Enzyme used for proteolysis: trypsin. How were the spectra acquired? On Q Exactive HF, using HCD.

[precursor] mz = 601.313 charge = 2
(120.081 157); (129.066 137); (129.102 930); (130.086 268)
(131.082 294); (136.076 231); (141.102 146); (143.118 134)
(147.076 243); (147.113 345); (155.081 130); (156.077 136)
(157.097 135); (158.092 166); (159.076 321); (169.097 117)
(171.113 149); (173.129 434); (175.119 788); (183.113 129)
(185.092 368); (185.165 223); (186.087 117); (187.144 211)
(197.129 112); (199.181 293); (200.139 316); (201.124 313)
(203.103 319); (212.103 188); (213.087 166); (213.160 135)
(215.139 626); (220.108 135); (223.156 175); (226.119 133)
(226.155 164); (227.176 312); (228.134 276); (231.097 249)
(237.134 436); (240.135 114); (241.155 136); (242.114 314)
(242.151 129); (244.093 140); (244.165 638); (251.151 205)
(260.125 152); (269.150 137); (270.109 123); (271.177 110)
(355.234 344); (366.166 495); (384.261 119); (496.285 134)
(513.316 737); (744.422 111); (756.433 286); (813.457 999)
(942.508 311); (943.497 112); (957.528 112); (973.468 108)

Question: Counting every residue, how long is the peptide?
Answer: 12 amino acid residues.

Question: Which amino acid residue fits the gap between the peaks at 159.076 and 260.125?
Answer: Taking the difference yields 101.049, in agreement with threonine (T), residue mass 101.048.

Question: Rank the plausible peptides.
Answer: SATEGGSVPQIR
Reliability: confident
Also possible: n/a

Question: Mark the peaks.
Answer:
175.119: y1
513.316: y4
756.433: y7
813.457: y8
942.508: y9
159.076: b2
260.125: b3
158.092: y1-NH3
271.177: y2-NH3
496.285: y4-NH3
242.114: b3-H2O
131.082: a2
244.093: internal EGG

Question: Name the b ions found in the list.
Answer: b2 and b3.

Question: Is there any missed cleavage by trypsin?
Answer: No.

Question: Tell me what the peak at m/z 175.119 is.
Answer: m/z 175.119 is identified as y1, representing the last residue (R), charge 1+.

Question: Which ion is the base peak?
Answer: m/z 813.457 corresponds to y8, i.e. the last 8 residues (GGSVPQIR), charge 1+.